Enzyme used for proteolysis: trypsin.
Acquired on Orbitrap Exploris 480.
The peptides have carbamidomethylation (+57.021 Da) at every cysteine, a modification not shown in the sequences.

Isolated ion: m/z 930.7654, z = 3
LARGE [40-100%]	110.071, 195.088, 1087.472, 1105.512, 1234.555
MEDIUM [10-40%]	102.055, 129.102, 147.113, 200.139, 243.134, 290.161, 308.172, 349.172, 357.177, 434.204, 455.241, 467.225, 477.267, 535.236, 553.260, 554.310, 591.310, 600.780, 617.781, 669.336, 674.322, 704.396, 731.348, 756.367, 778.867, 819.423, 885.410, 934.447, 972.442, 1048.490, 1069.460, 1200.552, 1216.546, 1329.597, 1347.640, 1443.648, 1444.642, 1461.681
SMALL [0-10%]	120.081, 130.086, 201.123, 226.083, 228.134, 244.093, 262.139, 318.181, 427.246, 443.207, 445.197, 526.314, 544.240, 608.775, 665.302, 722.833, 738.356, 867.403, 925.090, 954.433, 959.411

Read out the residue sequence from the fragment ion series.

Converting the precursor at m/z 930.7654 (3+) to neutral mass gives 2789.274 Da.

Reading the y ions from the C-terminus, with water plus a proton (19.018) as the start:
y1 147.113: +128.095 = K
y2 262.139: +115.026 = D
y3 349.172: +87.033 = S
y4 477.267: +128.095 = K
y5 591.310: +114.043 = N
y6 704.396: +113.086 = L/I
y7 819.423: +115.027 = D
y8 934.447: +115.024 = D
y9 1048.490: +114.043 = N
y10 1105.512: +57.022 = G
y11 1234.555: +129.043 = E
y12 1347.640: +113.085 = L/I
y13 1461.681: +114.041 = N
From the last y ion to the whole peptide (MH+): 1328.60 = a gap (residues unknown)

b series | from N-terminus | start H+ (1.007):
b2 195.088: +194.081 = maybe G + H; order not shown
b3 308.172: +113.084 = L/I
b4 455.241: +147.069 = F
b5 554.310: +99.069 = V
b6 669.336: +115.026 = D
b7 756.367: +87.031 = S
b8 885.410: +129.043 = E
b9 972.442: +87.032 = S
b10 1087.472: +115.030 = D
b11 1200.552: +113.080 = L/I
b12 1329.597: +129.045 = E
b13 1443.648: +114.051 = N

Together the steps give <gap 194.081>LFVDSESDLENLEGNDDLNKSDK, with each open stretch written as its mass. Read L as L or I.

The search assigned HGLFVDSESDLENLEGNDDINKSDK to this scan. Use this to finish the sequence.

HG accounts for the 194.081 gap (calc. 194.080).
The peptide's calculated mass is 2789.263 Da.

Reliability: 99%
Annotated peaks: b10 1087.472, y10 1105.512, Imm-H 110.071, b2 195.088, y11 1234.555, b5 554.310, b6 669.336, b11 1200.552, y3 349.172, b12 1329.597, Imm-E 102.055, y5 591.310, b8 885.410, b4 455.241, b3 308.172, b13 13C 1444.642, b13 1443.648, y7 819.423, y6 704.396, y1-H2O 129.102, b3-H2O 290.161, y1 147.113, LE internal 243.134, y11-H2O 1216.546, b7 756.367, y13 1461.681, y8 934.447, y10²⁺ 553.260, y12 1347.640, b8-H2O²⁺ 434.204, y4 477.267, b9 972.442, NL-CO internal 200.139, b14²⁺ 778.867, y9 1048.490, LEN internal 357.177, y11²⁺ 617.781, y13²⁺ 731.348, b10-H2O 1069.460, b11²⁺ 600.780, y12²⁺ 674.322, b10-H2O²⁺ 535.236, EN internal 244.093, y2 262.139, NL internal 228.134, b12²⁺ 665.302, b7-H2O 738.356, p-NH3³⁺ 925.090, b10²⁺ 544.240, y1-NH3 130.086, b8-H2O 867.403, EN-H2O internal 226.083, Imm-F 120.081, y11-H2O²⁺ 608.775, a5 526.314, b8²⁺ 443.207, y13-NH3²⁺ 722.833, GLF internal 318.181, b9-H2O 954.433, a4 427.246